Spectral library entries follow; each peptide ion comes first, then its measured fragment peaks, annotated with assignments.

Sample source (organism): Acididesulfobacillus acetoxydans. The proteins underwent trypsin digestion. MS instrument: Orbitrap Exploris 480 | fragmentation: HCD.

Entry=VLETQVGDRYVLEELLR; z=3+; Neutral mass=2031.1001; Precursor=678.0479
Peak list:
101.072 [34] [Q immonium]
101.168 [35]
101.224 [37]
102.056 [37] [E immonium]
104.054 [77]
110.072 [64]
120.082 [29]
129.067 [25]
129.103 [130]
130.087 [27]
136.077 [140] [Y immonium]
147.114 [65]
159.078 [27]
169.062 [27]
171.114 [35]
175.120 [131] [y1]
185.093 [26]
185.166 [396] [a2]
186.088 [57]
187.072 [28]
199.181 [330]
199.203 [25]
212.106 [36]
213.161 [198] [b2]
215.140 [35] [internal LE-28]
218.152 [30]
227.177 [152]
228.136 [43] [internal QV]
243.110 [32]
243.137 [40] [internal LE]
244.131 [59]
249.162 [72]
260.198 [37]
277.157 [39]
299.175 [40]
315.170 [44]
331.234 [31]
334.183 [26]
342.206 [33] [b3]
402.276 [42]
474.309 [53]
515.359 [52]
516.781 [31]
527.315 [31]
530.333 [40] [y4]
547.304 [33]
554.268 [95]
555.818 [26]
556.312 [32]
563.286 [58]
595.856 [86] [y9(2+)]
611.835 [60]
612.346 [38]
621.358 [30]
626.359 [60]
628.441 [36]
634.318 [50]
639.023 [25]
639.359 [70]
642.354 [29] [y5-17]
655.365 [35]
659.375 [36] [y5]
667.356 [146]
668.875 [29]
681.876 [213] [y11(2+)]
687.416 [39]
731.411 [161] [y12(2+)]
761.429 [33]
769.392 [39]
772.458 [86] [y6]
780.441 [42]
786.936 [33] [y13-17(2+)]
795.438 [108] [y13(2+)]
796.452 [37]
814.510 [110]
815.510 [121]
816.493 [29]
836.958 [34] [y14-18(2+)]
845.965 [421] [y14(2+)]
864.487 [32]
880.468 [32]
882.466 [32]
885.543 [52]
888.974 [30]
901.484 [186] [y15-18(2+)]
910.488 [999] [y15(2+)]
942.567 [214]
949.017 [31]
958.518 [40] [y16-17(2+)]
967.027 [296] [y16(2+)]
1011.509 [28]
1012.526 [26]
1043.560 [29]
1070.591 [33]
1127.645 [167]
1128.653 [236]
1161.599 [39] [b10]
1221.658 [66]
1222.659 [112]
1336.704 [38]
Match confidence: 99%

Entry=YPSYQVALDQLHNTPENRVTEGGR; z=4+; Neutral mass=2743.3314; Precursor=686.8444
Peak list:
101.072 [123] [Q immonium]
110.072 [119] [H immonium]
120.082 [34]
129.103 [57]
136.076 [491] [Y immonium]
157.098 [58] [internal PS-28]
175.121 [39] [y1]
185.093 [116] [internal PS]
187.147 [31]
199.182 [116]
200.141 [57] [internal QV-28]
223.109 [127] [internal SY-28]
227.178 [36]
228.137 [37] [internal QV]
233.130 [221] [a2]
251.106 [46] [internal SY]
261.124 [178] [b2]
288.176 [137]
289.163 [70] [y3]
292.132 [100] [internal YQ]
330.147 [87] [b3-18]
348.157 [124] [b3]
379.161 [114] [internal SYQ]
418.267 [42]
444.738 [266] [y8(2+)]
476.213 [101]
478.239 [43]
483.232 [44]
489.577 [222] [y13(3+)]
493.218 [39] [b4-18]
511.229 [33] [b4]
527.277 [50] [y14(3+)]
549.277 [34] [y10-17(2+)]
557.786 [176] [y10(2+)]
563.960 [40]
564.285 [110]
569.959 [82] [y15(3+)]
575.282 [82] [internal PSYQV]
608.307 [254] [y11(2+)]
608.634 [68]
608.818 [94]
617.318 [46]
630.080 [48]
630.339 [43]
639.280 [49] [b5]
641.822 [102]
642.075 [124]
646.090 [650]
646.328 [999] [internal PSYQVA]
646.572 [562]
646.822 [264]
664.012 [33]
665.332 [467] [y12(2+)]
669.679 [350] [y18(3+)]
675.852 [31]
678.361 [35]
682.348 [61] [prec-18(4+)]
682.590 [153] [prec-17(4+)]
682.834 [112]
702.699 [377] [y19(3+)]
708.367 [33] [b12(2+)]
725.363 [35]
733.711 [32]
733.863 [453] [y13(2+)]
734.025 [31]
738.348 [50] [b6]
739.377 [149]
739.712 [405]
745.386 [149] [y20(3+)]
759.405 [46]
788.403 [36]
790.406 [138] [y14(2+)]
793.919 [48]
799.742 [166] [y21(3+)]
809.383 [51] [b7]
823.083 [85]
826.422 [34]
828.754 [234] [y22(3+)]
832.417 [37]
839.778 [99]
843.782 [47]
845.937 [42]
854.435 [160] [y15(2+)]
861.105 [113] [y23(3+)]
911.949 [268] [y16(2+)]
913.463 [32]
917.466 [38]
922.464 [63] [b8]
968.491 [215] [y17(2+)]
971.511 [31]
995.503 [39] [y18-17(2+)]
1004.011 [417] [y18(2+)]
1037.493 [56] [b9]
1038.514 [33]
1053.550 [245] [y19(2+)]
1109.080 [39]
1117.582 [54] [y20(2+)]
1118.075 [85] [y20(2+)+i]
1278.653 [33] [b11]
1486.737 [51]
Match confidence: 99%